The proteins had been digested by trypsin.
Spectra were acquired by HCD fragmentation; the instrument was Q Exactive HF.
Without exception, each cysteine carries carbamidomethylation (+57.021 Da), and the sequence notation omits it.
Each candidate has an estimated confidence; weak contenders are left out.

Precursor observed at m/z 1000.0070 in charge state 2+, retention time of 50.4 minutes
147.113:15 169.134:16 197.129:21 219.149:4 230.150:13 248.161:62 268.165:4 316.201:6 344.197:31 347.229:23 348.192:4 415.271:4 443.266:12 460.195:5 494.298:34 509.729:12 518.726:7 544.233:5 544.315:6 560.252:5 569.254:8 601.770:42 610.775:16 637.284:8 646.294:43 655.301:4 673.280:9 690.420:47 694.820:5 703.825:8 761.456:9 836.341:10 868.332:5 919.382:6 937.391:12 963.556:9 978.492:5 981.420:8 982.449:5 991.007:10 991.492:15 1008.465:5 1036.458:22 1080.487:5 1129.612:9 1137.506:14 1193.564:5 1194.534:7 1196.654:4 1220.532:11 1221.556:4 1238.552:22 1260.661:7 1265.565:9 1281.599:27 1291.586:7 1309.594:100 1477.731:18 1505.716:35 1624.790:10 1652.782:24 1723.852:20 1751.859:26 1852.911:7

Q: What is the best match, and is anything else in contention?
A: REEEEYTVTTAPVFVTK - very strong, 99%

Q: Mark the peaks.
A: 147.113: y1, 248.161: y2, 347.229: y3, 494.298: y4, 690.420: y6, 761.456: y7, 963.556: y9, 544.233: b4, 673.280: b5, 836.341: b6, 937.391: b7, 1036.458: b8, 1137.506: b9, 569.254: b9++, 1238.552: b10, 1309.594: b11, 655.301: b11++, 703.825: b12++, 1505.716: b13, 1652.782: b14, 1751.859: b15, 1852.911: b16, 230.150: y2-H2O, 919.382: b7-H2O, 509.729: b8-H2O++, 560.252: b9-H2O++, 1220.532: b10-H2O, 610.775: b10-H2O++, 1291.586: b11-H2O, 646.294: b11-H2O++, 694.820: b12-H2O++, 1008.465: a8, 1281.599: a11, 1624.790: a14, 1723.852: a15, 991.007: prec-H2O++, 991.492: prec-NH3++, 169.134: internal-PV-CO, 197.129: internal-PV, 268.165: internal-APV, 344.197: internal-PVF, 348.192: internal-FVT, 443.266: internal-PVFV, 544.315: internal-PVFVT

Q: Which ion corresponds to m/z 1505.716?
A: You are looking at b13 at m/z 1505.716, which corresponds to the first 13 residues (REEEEYTVTTAPV), charge 1+.

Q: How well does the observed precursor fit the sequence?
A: The m/z calculates to 1000.0046, so the error is +2.4 ppm.

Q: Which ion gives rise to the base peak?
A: At m/z 1309.594: b11, corresponding to the first 11 residues (REEEEYTVTTA), charge 1+.

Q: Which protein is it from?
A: Titin (sls, Q9I7U4), residues 1813 to 1829.